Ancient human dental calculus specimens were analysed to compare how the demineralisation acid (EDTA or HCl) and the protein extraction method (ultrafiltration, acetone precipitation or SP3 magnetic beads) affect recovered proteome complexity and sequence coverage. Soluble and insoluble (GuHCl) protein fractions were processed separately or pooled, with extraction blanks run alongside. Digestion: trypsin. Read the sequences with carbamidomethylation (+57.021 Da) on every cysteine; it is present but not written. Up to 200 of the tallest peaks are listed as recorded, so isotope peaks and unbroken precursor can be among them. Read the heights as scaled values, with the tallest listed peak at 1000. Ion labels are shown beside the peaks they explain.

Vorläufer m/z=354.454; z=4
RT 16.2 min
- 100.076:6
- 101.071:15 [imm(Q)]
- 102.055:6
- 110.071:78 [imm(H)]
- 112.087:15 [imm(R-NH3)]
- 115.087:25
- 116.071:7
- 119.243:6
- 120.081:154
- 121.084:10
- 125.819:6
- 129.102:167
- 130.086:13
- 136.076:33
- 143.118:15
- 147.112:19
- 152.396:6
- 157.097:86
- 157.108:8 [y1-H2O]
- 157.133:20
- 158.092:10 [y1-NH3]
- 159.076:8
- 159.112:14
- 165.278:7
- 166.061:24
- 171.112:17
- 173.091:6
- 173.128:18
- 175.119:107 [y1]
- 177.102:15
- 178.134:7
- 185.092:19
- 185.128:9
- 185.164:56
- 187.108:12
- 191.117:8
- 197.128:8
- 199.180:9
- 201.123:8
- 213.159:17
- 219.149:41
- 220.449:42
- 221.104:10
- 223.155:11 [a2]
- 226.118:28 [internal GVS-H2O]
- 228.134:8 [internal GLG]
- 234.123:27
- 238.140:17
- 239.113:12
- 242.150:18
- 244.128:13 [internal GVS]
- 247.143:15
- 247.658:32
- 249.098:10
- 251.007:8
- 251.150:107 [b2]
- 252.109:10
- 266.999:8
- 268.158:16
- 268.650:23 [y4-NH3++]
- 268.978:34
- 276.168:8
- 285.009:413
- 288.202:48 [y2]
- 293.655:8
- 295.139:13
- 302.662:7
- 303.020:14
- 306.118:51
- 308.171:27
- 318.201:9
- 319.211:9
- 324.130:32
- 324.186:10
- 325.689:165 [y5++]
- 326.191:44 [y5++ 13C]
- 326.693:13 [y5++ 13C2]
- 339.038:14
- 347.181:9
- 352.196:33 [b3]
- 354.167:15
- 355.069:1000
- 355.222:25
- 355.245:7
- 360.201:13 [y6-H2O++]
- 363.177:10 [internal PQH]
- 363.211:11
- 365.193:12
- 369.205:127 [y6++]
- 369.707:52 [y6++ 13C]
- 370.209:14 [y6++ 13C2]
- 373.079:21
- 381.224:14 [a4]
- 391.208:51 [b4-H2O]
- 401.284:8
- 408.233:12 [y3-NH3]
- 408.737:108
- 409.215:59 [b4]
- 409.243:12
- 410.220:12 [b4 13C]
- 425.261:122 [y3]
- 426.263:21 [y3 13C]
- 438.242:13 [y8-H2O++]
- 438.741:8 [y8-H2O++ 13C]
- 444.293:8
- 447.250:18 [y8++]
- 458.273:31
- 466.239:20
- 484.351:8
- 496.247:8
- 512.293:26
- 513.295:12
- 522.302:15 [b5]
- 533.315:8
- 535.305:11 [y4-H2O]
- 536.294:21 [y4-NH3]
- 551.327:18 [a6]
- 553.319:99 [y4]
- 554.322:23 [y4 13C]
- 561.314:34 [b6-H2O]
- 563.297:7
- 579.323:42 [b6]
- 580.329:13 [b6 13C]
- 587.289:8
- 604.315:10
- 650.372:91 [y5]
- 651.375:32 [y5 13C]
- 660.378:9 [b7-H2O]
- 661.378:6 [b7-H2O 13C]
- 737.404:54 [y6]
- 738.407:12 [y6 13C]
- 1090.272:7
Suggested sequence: IHTGLGVSPQHLR
Reliability: 99%
Lower-ranked matches: -
Mods: none; Molecular formula: C62H103N21O17; Monoisotopic mass: 1413.7841 Da